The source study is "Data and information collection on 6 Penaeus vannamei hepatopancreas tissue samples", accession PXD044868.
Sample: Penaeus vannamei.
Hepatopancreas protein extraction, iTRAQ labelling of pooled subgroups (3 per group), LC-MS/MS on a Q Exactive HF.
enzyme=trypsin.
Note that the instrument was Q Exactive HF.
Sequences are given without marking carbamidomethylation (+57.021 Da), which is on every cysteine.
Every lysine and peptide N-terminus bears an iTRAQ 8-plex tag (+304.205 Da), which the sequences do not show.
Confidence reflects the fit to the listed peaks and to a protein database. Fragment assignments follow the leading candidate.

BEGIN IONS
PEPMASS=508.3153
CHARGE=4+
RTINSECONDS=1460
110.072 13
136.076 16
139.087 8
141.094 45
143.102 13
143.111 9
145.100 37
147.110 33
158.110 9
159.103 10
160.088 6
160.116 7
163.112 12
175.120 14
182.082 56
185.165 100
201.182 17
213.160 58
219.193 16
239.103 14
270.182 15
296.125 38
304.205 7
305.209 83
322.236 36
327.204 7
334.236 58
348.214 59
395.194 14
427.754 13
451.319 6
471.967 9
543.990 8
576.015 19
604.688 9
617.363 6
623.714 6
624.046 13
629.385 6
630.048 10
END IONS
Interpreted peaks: {"175.120": "y1 +R", "617.363": "y5", "471.967": "b4(3+)", "543.990": "b6(3+) +SE"}
Leading candidate: KEKDSELLR
Probability correct: 90%
Other possibilities: none close
Chemical formula: C68[13C]21H156N23[15N]3O26; Calculated mass: 2029.2300 Da; Intensity explained: 4%; Bonds covered: 3 of 8; Protein: Fatty-acid binding protein (C7M84_012927, E2IH93); Protein positions: 102-110; Species: Penaeus vannamei; Residues the ladder does not order: K1-D4, S5-E6